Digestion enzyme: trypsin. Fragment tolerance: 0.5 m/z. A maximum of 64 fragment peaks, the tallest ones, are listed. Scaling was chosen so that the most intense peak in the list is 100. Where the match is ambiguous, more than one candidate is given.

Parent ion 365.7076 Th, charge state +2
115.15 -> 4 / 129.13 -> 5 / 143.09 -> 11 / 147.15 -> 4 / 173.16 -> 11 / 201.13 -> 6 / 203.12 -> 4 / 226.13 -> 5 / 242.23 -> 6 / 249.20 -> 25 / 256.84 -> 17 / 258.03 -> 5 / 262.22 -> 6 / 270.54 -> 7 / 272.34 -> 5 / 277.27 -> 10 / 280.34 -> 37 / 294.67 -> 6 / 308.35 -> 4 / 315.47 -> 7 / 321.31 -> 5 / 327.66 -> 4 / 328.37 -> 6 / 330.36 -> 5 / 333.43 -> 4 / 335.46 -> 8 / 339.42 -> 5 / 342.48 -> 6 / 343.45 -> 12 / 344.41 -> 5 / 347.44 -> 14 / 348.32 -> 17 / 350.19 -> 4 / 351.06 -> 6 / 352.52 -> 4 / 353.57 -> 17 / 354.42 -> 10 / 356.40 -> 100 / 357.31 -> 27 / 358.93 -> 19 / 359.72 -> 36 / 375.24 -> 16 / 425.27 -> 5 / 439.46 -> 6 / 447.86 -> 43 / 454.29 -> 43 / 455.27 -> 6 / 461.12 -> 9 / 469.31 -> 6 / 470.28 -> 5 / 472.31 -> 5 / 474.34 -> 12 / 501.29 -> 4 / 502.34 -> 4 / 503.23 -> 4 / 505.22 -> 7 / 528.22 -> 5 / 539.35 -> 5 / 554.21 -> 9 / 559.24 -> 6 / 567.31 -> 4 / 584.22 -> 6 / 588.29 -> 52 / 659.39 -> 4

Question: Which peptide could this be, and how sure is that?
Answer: AANVIDK (0.99)

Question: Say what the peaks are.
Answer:
ion	m/z
a2	115.15
y1-18	129.13
b2	143.09
y1	147.15
y2	262.22
y3	375.24
b5	469.31
y4	474.34
b6-17	567.31
b6	584.22
y5	588.29
y6	659.39